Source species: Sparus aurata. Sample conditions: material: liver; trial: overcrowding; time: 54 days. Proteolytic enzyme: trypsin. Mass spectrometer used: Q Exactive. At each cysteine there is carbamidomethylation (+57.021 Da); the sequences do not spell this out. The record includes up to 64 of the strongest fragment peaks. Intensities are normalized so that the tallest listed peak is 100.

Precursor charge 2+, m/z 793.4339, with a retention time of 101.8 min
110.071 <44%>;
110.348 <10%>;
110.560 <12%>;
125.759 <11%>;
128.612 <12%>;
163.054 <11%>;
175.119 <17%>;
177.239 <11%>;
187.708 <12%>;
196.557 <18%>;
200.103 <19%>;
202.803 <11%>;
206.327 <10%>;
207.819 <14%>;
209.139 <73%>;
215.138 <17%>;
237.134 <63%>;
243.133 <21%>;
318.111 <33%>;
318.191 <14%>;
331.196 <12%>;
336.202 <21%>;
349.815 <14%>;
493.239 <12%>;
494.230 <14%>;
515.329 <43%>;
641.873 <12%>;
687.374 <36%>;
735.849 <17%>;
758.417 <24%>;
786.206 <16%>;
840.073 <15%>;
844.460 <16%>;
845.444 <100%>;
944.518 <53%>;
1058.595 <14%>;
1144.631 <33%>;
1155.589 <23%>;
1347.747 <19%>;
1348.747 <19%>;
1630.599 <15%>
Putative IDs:
#1 ELAQSLVSAGN(deam)GLGIR, probability 0.98
Molecular formula: C67H116N20O24 | Calculated monoisotopic mass: 1584.8471 Da | Precursor mass error: +3.9 ppm | Protein match: Thymidine phosphorylase (TYMP, A0A671W9R7) | Position in protein: 274-289 | Species: Sparus aurata | Neutral mass: 1584.853 Da | Residues whose order the peaks leave open: E1-L2, A3-Q4, S5-L6, G10-N11, G12-I15
Interpreted peaks: 175.12 = y1, 515.33 = y5, 687.37 = y7, 758.42 = y8, 845.44 = y9, 944.52 = y10, 1144.63 = y12, 243.13 = b2, 215.14 = a2